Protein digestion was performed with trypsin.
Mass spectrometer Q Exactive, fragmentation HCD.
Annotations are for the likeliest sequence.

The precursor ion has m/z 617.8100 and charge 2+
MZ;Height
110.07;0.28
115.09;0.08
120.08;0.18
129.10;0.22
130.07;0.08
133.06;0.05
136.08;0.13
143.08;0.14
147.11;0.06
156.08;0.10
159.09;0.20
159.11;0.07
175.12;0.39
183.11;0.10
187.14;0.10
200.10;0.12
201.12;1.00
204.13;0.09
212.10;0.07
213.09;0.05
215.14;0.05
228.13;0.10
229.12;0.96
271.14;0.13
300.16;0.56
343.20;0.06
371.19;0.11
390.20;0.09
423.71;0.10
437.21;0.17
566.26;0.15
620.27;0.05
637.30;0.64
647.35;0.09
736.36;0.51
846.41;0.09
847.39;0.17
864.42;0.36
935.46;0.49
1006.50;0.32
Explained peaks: {"y1": 175.12, "y3": 437.21, "y4": 566.26, "y5": 637.30, "y6": 736.36, "y7": 864.42, "y8": 935.46, "y9": 1006.50, "b2": 229.12, "b3": 300.16, "b4": 371.19, "y5-17": 620.27, "y7-18": 846.41, "y7-17": 847.39, "y7-18^2": 423.71, "a2": 201.12, "a4": 343.20, "internal AA-28": 115.09, "internal AA": 143.08, "internal AQ": 200.10, "internal QV": 228.13, "internal AAQ": 271.14, "immonium F": 120.08}
Possible peptides: {"DLAAQVAEFDR": "99%"}
Precursor mass error: +5.2 ppm; Intensity explained: 79%; Bonds covered: 8 of 10; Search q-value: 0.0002; Neutral mass: 1233.605 Da; Order not fixed by the main ion series: D1-L2, F9-D10